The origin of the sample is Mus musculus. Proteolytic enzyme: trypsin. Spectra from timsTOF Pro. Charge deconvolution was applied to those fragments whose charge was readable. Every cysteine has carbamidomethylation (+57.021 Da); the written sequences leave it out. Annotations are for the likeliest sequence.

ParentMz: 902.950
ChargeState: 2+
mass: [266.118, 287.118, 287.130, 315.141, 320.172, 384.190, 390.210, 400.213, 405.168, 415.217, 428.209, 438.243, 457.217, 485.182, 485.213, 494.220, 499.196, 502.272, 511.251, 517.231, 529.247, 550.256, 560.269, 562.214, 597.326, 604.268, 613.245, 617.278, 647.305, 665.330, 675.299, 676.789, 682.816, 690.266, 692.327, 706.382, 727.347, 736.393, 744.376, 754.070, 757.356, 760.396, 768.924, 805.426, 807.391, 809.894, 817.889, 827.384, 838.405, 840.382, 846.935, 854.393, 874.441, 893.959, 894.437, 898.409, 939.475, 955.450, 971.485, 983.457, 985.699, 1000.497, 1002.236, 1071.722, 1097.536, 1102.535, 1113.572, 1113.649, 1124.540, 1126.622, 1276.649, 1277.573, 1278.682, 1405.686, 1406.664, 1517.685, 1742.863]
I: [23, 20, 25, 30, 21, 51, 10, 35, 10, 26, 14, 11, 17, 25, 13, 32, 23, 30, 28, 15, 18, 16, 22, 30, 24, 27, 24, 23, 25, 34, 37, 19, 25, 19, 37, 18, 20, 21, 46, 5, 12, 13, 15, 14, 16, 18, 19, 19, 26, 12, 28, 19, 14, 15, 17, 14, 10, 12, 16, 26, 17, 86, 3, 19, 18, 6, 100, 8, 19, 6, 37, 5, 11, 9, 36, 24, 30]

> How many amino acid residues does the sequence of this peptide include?
15 residues long.

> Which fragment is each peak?
y3 415.217 | y6 744.376 | y8 1000.497 | y9 1113.572 | y10 1276.649 | y11 1405.686 | y13(2+) 817.889 | b4 400.213 | b6 692.327 | b7 805.426 | y4-NH3 485.213 | y6-NH3 727.347 | y7-NH3(2+) 428.209 | y8-NH3 983.457 | b5-H2O 511.251 | b6-NH3 675.299 | prec-H2O(2+) 893.959 | prec-NH3(2+) 894.437 | internal-ESHM 485.182

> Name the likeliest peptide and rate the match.
LGTQEYLQQLESHMK
How sure: 99%

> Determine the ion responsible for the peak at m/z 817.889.
The ion at m/z 817.889 is y13(2+), corresponding to the last 13 residues (TQEYLQQLESHMK), charge 2+.